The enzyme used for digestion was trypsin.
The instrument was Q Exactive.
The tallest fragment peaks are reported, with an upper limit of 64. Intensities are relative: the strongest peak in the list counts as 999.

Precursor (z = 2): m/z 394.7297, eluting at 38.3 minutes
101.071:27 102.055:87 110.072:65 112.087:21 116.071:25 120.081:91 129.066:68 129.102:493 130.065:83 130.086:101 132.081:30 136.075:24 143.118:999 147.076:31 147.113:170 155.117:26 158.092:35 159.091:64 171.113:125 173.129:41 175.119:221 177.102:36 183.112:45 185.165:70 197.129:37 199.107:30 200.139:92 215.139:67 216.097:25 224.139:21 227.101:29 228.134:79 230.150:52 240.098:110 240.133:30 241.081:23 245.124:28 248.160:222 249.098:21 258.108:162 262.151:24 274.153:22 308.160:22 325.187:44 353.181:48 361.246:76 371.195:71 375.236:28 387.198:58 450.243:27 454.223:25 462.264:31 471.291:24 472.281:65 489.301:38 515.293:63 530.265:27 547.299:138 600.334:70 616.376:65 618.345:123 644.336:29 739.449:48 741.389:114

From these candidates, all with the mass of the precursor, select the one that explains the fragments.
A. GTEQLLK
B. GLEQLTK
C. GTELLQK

Best fit: B
Matched b and y ions stand at 1 for A, 6 for B and 1 for C.

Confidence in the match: 98%
What each peak is: 147.11 y1+, 248.16 y2+, 361.25 y3+, 489.30 y4+, 618.35 y5+, 171.11 b2+, 129.10 y1-H2O+, 130.09 y1-NH3+, 230.15 y2-H2O+, 471.29 y4-H2O+, 472.28 y4-NH3+, 600.33 y5-H2O+, 143.12 a2+, 353.18 internal LEQ-H2O, 371.20 internal LEQ, 101.07 Q immonium, 102.06 E immonium